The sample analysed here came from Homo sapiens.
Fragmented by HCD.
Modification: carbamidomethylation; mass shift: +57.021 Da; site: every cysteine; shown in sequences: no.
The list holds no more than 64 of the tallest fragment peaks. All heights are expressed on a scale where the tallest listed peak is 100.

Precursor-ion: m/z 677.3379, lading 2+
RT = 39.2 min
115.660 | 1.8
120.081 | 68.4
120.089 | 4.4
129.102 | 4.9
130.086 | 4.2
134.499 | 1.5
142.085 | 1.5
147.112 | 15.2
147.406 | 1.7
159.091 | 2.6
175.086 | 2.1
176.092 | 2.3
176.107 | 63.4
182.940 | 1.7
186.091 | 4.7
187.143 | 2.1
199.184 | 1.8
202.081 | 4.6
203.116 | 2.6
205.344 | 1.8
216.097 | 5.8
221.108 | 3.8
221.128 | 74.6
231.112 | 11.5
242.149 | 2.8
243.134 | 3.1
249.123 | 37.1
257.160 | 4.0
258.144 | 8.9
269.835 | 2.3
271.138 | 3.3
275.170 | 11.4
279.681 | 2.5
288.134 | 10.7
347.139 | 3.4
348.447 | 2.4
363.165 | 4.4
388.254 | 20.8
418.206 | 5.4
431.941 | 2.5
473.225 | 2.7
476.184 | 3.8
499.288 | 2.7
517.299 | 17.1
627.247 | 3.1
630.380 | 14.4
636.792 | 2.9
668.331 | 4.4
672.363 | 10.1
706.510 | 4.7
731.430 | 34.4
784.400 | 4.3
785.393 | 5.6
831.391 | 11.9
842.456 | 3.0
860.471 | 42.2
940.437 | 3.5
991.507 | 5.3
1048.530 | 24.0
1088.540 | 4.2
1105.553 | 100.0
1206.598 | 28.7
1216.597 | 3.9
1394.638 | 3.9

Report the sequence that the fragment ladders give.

Since the precursor at m/z 677.3379 has charge 2+, its neutral mass is 1352.661 Da.

y ladder as read from the C-terminus, with water plus a proton (19.018) as the base:
y1 147.112: +128.094 = K
y2 275.170: +128.058 = Q
y3 388.254: +113.084 = L/I
y4 517.299: +129.045 = E
y5 630.380: +113.081 = L/I
y6 731.430: +101.050 = T
y7 860.471: +129.041 = E
y8 991.507: +131.036 = M
y9 1048.530: +57.023 = G
y10 1105.553: +57.023 = G
y11 1206.598: +101.045 = T
End of the y ladder to MH+: 147.07 = F

Here is the b series, read from the N-terminus and starting from a proton (1.007):
b2 249.123: +248.116 = tentatively F + T, order unknown
b? 363.165: +114.042 = a gap consistent with N, or G + G

Peptide matched to the spectrum: FTGGMETLELQK, computed mass 1352.665 Da. Telling L from I takes more than these masses.

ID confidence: firm
Ions assigned:
ion	m/z
imm(F)	120.081
y1-H2O	129.102
y1-NH3	130.086
y1	147.112
internal-TGG	216.097
a2	221.128
b2-H2O	231.112
internal-LQ	242.149
internal-LE	243.134
b2	249.123
y2-H2O	257.160
y2-NH3	258.144
y2	275.170
b3-H2O	288.134
internal-TGGM	347.139
b4	363.165
y3	388.254
internal-ETLE	473.225
y4-H2O	499.288
y4	517.299
y5	630.380
prec-H2O^2+	668.331
y6	731.430
y7-H2O	842.456
y7	860.471
y8	991.507
y9	1048.530
y10	1105.553
y11	1206.598